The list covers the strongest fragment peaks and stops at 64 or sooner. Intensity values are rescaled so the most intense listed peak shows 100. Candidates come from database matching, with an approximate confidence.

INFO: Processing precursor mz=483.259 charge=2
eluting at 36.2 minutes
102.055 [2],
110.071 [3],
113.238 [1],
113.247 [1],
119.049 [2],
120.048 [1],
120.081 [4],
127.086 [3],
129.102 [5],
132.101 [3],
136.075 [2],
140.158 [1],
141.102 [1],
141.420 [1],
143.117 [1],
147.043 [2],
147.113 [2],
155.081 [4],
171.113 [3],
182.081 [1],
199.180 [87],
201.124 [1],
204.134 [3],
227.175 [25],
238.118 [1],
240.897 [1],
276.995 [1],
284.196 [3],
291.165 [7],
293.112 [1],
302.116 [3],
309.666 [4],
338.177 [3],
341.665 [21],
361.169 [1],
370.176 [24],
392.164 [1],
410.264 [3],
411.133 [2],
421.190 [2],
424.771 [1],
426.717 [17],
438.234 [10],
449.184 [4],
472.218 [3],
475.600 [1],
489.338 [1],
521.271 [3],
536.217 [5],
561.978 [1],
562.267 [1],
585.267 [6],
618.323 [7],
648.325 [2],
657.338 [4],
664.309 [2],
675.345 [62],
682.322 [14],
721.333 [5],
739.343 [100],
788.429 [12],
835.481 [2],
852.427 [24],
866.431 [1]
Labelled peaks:
y1 +K 147.113
y2 +G 204.134
y3 +S 291.165
y4 +F 438.234
y5 +M(+15.99) 585.267
y6 +P 682.322
y6++ 341.665
y7 +G 739.343
y7++ 370.176
y8 +L 852.427
y8++ 426.717
b2 +IL 227.175
b3 +G 284.196
y1-H2O 129.102
y5-CH4SO 521.271
y6-CH4SO 618.323
y6-H2O 664.309
y6-CH4SO++ 309.666
y7-CH4SO 675.345
y7-H2O 721.333
y7-CH4SO++ 338.177
y7-H2O++ 361.169
y8-CH4SO 788.429
b6-H2O 657.338
a2 199.180
internal-GP-CO 127.086
internal-LG-CO 143.117
internal-GP 155.081
internal-LG 171.113
internal-GPM(+15.99) 302.116
internal-PM(+15.99)F 392.164
internal-GPM(+15.99)F 449.184
internal-PM(+15.99)FSG 536.217
immonium F 120.081
Top candidate: ILGPM(+15.99)FSGK [0.99]
Matched intensity: 91%
Cleavages seen: 8 of 8
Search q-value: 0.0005
Taxon: Homo sapiens
Neutral mass: 964.503 Da
Residues the ladder does not order: none

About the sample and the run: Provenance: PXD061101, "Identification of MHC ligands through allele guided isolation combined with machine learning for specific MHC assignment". Sample origin: Homo sapiens. Conditions of this sample: strain: LP-1; material: cell line MHC class I immunopeptides; extract: 35% acetonitrile C18 elution. Proteolytic digestion was not part of the sample preparation. MS2 spectra: HCD, acquired on Q Exactive.